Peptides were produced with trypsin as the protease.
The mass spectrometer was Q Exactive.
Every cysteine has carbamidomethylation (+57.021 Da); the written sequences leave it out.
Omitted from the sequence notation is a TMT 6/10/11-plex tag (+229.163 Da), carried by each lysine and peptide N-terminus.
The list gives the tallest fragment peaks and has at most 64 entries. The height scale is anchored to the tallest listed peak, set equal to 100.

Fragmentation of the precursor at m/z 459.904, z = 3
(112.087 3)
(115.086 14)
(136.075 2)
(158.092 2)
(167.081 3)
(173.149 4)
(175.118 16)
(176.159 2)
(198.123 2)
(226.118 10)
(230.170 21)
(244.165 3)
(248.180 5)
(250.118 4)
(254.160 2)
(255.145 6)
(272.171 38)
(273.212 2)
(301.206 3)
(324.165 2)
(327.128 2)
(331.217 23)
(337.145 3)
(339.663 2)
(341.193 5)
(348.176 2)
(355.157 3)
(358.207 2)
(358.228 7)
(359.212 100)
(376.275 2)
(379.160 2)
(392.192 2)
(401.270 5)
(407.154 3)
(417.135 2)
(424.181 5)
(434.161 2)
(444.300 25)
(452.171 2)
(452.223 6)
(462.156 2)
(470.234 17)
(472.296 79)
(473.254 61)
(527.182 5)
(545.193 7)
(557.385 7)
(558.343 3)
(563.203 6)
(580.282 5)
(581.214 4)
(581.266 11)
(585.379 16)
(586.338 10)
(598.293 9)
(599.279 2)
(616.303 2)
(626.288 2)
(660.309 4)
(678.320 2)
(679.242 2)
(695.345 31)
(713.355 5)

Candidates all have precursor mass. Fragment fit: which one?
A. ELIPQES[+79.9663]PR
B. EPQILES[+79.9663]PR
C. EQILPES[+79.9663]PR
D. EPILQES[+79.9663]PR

Candidate A, ELIPQES[+79.9663]PR. Per candidate, the matched b and y ions number 5 for A, 3 for B, 3 for C and 3 for D.

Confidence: confident, 99%
Fragment annotation:
ion	m/z
imm(R-NH3)	112.087
y1-NH3	158.092
y1	175.118
int(PQ-CO)	198.123
int(PQ)	226.118
tag ion	230.170
y2-H2O	254.160
y2-NH3	255.145
y2	272.171
a1	331.217
y3-H3PO4	341.193
y6-H3PO4^2	348.176
b1	359.212
a2	444.300
y4-H3PO4	470.234
b2	472.296
a3	557.385
b3	585.379
y5-H3PO4	598.293
y5-NH3	679.242
y6-H3PO4	695.345